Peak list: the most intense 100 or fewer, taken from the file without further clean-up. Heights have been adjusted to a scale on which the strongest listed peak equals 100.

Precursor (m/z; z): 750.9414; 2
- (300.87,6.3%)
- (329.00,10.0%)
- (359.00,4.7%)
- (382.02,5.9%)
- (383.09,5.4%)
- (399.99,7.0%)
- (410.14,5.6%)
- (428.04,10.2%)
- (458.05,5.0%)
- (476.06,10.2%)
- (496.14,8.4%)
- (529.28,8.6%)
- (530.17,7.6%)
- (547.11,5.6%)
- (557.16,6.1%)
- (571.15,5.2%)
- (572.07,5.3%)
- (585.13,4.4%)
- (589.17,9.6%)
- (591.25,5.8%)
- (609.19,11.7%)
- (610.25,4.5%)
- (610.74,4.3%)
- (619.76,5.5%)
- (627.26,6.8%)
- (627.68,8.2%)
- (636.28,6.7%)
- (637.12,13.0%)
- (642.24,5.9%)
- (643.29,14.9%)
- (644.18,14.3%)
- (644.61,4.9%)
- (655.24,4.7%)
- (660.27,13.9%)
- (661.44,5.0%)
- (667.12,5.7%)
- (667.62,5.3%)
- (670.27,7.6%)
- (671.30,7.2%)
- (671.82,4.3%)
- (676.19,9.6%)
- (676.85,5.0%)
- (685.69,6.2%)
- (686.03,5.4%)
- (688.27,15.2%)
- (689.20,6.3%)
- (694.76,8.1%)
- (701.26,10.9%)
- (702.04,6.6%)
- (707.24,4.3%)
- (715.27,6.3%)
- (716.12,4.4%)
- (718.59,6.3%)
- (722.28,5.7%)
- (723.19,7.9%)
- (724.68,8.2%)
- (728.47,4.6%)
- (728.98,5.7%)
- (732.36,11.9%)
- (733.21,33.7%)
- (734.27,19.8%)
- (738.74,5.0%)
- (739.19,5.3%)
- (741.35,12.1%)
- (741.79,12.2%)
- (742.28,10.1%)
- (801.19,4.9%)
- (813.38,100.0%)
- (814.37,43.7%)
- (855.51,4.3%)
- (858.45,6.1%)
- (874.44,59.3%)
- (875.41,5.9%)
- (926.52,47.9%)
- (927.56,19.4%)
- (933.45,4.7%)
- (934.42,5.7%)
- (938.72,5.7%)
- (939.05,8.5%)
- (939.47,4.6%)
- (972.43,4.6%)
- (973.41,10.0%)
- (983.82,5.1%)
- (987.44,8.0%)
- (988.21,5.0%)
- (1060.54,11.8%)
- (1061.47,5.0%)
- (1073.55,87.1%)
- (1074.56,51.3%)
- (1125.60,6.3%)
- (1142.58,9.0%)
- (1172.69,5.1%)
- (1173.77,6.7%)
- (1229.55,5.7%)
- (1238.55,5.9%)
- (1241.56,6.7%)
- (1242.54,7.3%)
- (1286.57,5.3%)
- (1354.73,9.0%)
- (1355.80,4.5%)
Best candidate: VN(+0.98)GGVFLGLNGIVIK
Posterior probability: 95%
Mods: deamidation on N2
Chemical formula: C70H117N17O19
Explained intensity: 47%
Bonds covered: 10 of 14
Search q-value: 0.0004
Precursor neutral mass: 1499.868 Da
Order not fixed by the main ion series: N2-G4, G8-L9, G11-I12
Peak identities: 329.00 (b4), 410.14 (b5-H2O), 428.04 (b5), 529.28 (y5), 547.11 (a6), 557.16 (b6-H2O), 643.29 (y6), 660.27 (a7), 670.27 (b7-H2O), 688.27 (b7), 689.20 (b7 13C), 701.26 (y14++), 741.79 (prec-H2O++), 813.38 (y8), 814.37 (y8 13C), 858.45 (b9), 926.52 (y9), 927.56 (y9 13C), 972.43 (b10), 1073.55 (y10), 1074.56 (y10 13C), 1142.58 (b12), 1172.69 (y11), 1241.56 (b13), 1354.73 (b14), 1355.80 (b14 13C)

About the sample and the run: Organism: Rhizobium cf. leguminosarum. The protein sample was treated with trypsin for digestion. Acquisition details: instrument LTQ Orbitrap Elite, fragmentation CID. Expect fragment mass errors of up to 0.5 m/z.